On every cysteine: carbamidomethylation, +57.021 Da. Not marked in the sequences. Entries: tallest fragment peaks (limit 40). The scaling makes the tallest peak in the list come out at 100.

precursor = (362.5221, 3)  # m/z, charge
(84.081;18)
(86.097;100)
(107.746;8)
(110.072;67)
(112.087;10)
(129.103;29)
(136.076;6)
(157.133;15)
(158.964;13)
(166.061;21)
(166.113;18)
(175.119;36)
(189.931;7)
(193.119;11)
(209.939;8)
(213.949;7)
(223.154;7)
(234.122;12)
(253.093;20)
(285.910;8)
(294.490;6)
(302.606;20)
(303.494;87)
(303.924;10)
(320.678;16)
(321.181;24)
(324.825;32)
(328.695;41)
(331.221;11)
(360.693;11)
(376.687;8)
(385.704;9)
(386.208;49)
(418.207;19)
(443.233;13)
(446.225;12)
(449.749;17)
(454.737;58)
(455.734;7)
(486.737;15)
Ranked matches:
1. IHDM(+15.99)IERR: confident, 99%
Elemental formula: C44H76N16O14S; Calculated mass: 1084.5448 Da; Intensity explained: 55%; Bond coverage: 5 of 7; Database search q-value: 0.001; Protein: RNA helicase (ASPBRDRAFT_378472, A0A1L9UVV3); Order not shown by the fragments: M4-E6
Assigned peaks: [(175.119, "y1"), (331.221, "y2"), (166.113, "y2++"), (360.693, "y5++"), (418.207, "y6++"), (486.737, "y7++"), (324.825, "y7+++"), (443.233, "y3-NH3"), (328.695, "y5-CH4SO++"), (386.208, "y6-CH4SO++"), (454.737, "y7-CH4SO++"), (223.154, "a2"), (86.097, "imm(L/I)"), (110.072, "imm(H)"), (112.087, "imm(R-NH3)")]

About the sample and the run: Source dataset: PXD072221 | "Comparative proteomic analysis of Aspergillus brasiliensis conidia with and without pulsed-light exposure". The sample was obtained from Aspergillus brasiliensis CBS 101740. Sample details: strain: CBS 101740; material: conidia; treatment: untreated control; dose: 0 J/cm2. Proteolysis was carried out with trypsin. The mass spectrometer used for acquisition was Q Exactive HF.